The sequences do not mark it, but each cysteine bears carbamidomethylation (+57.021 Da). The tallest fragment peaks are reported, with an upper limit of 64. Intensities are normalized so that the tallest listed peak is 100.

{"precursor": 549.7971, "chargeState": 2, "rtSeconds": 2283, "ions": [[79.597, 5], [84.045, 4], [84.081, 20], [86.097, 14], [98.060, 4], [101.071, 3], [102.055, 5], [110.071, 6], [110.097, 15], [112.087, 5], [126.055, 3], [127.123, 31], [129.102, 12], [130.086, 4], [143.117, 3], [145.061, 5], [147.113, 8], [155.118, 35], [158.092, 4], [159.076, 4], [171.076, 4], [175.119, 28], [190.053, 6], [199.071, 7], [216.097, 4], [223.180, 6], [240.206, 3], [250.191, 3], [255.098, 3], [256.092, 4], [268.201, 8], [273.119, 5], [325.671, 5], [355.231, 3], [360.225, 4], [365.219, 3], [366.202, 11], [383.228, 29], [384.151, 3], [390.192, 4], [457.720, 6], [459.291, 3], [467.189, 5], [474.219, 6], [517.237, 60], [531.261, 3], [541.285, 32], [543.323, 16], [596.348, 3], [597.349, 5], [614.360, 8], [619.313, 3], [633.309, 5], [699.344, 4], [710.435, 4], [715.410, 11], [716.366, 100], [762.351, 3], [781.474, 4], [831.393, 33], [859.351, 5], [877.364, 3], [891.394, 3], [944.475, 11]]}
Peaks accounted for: 175.119: y1+, 619.313: y6+, 716.366: y7+, 831.393: y8+, 944.475: y9+, 155.118: b1+, 268.201: b2+, 383.228: b3+, 158.092: y1-NH3+, 699.344: y7-NH3+, 250.191: b2-H2O+, 365.219: b3-H2O+, 366.202: b3-NH3+, 127.123: a1+, 240.206: a2+, 355.231: a3+, 541.285: p-NH3++, 159.076: int. SA, 216.097: int. QS, 84.045: imm(Q-NH3), 84.081: imm(K-NH3), 86.097: imm(L/I), 101.071: imm(Q), 112.087: imm(R-NH3)
Candidates, best first:
- (+26)-KLDPAQSASR (prob. 90%)
Mods: an acetaldehyde adduct on the N-terminus
Precursor mass error: -3.0 ppm
Share of listed intensity explained: 59%
Species: Mus musculus
Precursor neutral mass: 1097.580 Da
Residues whose order the peaks leave open: A5-S9

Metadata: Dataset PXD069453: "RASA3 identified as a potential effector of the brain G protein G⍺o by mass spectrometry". The sample derives from Mus musculus. Enzyme used for proteolysis: trypsin. Peptides were fragmented with HCD and the spectra were recorded on Q Exactive Plus.